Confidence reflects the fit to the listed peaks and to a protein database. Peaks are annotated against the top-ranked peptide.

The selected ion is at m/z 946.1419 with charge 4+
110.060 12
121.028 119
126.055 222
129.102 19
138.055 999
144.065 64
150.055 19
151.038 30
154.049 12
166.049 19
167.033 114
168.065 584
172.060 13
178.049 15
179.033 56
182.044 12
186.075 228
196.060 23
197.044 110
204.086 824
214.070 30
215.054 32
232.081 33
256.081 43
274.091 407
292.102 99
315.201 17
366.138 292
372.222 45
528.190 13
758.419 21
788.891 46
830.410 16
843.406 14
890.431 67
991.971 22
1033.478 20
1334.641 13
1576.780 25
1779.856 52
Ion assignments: 315.20 -> y3 | 372.22 -> y4 | 758.42 -> y7 | 1033.48 -> y9 | 1334.64 -> y12 | 129.10 -> y1-18 | 138.06 -> oxonium HexNAc fragment | 144.07 -> oxonium HexNAc fragment | 168.07 -> oxonium HexNAc-2H2O | 186.08 -> oxonium HexNAc-H2O | 204.09 -> oxonium HexNAc | 274.09 -> oxonium NeuAc-H2O | 292.10 -> oxonium NeuAc | 366.14 -> oxonium HexHexNAc | 528.19 -> oxonium Hex2HexNAc | 788.89 -> Y0^2 | 890.43 -> Y1^2 | 991.97 -> Y2^2 | 1576.78 -> Y0 | 1779.86 -> Y1
Assignment: KN[+2204.7724]STLC[+57.0215]DLC[+57.0215]IGPAK [90%]
Elemental formula: C149H249N25O83S2
Calculated mass: 3780.5473 Da
Mass error: -2.3 ppm
Matched intensity: 80%
Bonds covered: 5 of 13
Observed mass: 3780.538 Da
Order not shown by the fragments: K1-N2, S3-L5, C6-D7, L8-I10, P12-K14

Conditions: Biological source: Rattus norvegicus. Conditions of this sample: method: nanoLC-MS/MS, data-dependent acquisition, label-free. The enzyme used for digestion was trypsin.